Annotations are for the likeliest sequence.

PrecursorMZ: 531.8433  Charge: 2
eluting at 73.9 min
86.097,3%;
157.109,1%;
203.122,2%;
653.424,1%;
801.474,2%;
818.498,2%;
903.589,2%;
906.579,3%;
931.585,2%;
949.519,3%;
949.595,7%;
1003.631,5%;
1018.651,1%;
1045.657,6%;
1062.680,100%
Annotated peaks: y6 (653.424), y8 (906.579), b7 (818.498), b8 (931.585), b7-NH3 (801.474), a8 (903.589), p (1062.680), Imm-L/I (86.097)
Peptide candidates:
- RPRPPITLL (confidence 0.90)
PTMs: none | Formula: C49H87N15O11 | Calculated mass: 1061.6709 Da | Precursor error: +1.0 ppm | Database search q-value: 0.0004 | Precursor neutral mass: 1061.672 Da | Residues the ladder does not order: P2-R3, P4-T7

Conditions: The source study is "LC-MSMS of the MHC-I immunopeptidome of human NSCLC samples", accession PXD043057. Species of origin: Homo sapiens. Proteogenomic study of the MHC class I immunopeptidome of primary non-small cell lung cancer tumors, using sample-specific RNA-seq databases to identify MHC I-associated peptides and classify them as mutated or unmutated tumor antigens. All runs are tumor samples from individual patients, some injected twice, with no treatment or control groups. Digestion protocol: none (no protease). Recorded on orbitrap.